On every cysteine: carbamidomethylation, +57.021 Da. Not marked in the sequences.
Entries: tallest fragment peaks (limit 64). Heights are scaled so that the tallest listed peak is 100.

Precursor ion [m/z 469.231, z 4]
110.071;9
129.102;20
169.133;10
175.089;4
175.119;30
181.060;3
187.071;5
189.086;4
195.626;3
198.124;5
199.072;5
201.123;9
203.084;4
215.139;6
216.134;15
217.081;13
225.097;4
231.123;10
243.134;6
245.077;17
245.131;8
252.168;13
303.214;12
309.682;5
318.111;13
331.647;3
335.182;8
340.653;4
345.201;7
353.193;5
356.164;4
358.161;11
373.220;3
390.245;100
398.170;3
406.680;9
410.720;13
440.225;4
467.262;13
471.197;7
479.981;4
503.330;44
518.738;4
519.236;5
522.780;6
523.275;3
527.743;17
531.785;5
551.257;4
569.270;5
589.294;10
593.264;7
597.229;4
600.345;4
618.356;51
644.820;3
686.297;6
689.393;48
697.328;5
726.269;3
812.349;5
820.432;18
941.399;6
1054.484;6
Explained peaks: 175.119 is y1, 303.214 is y2, 390.245 is y3, 195.626 is y3++, 503.330 is y4, 252.168 is y4++, 618.356 is y5, 309.682 is y5++, 689.393 is y6, 345.201 is y6++, 820.432 is y7, 410.720 is y7++, 467.262 is y8++, 531.785 is y9++, 589.294 is y10++, 216.134 is b2, 353.193 is b3, 440.225 is b4, 569.270 is b5, 697.328 is b6, 812.349 is b7, 406.680 is b7++, 941.399 is b8, 471.197 is b8++, 1054.484 is b9, 527.743 is b9++, 593.264 is b10++, 686.297 is b12++, 373.220 is y3-NH3, 600.345 is y5-H2O, 522.780 is y9-H2O++, 523.275 is y9-NH3++, 644.820 is y11-NH3++, 198.124 is b2-H2O, 335.182 is b3-H2O, 551.257 is b5-H2O, 340.653 is b6-NH3++, 398.170 is b7-NH3++, 518.738 is b9-H2O++, 519.236 is b9-NH3++, 175.089 is internal MA-CO, 187.071 is internal AD, 189.086 is internal SE-CO, 199.072 is internal SE-H2O, 201.123 is internal IS, 203.084 is internal MA, 215.139 is internal EL-CO, 217.081 is internal SE, 225.097 is internal HS, 243.134 is internal EL, 245.077 is internal DE, 245.131 is internal LM, 318.111 is internal MAD, 358.161 is internal DEL, 110.071 is imm H
Proposed peptide: SKHSEQDELMADISKR
Probability: 98%
PTMs: none; Molecular formula: C76H128N24O29S; Theoretical neutral mass: 1872.9000 Da; Matched intensity: 91%; Source protein: Melanoma inhibitory activity protein 2 (MIA2, Q96PC5); Organism: Homo sapiens

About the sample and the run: The sample under study is from Homo sapiens. Proteins were subjected to digestion with trypsin. The spectra were recorded with HCD fragmentation.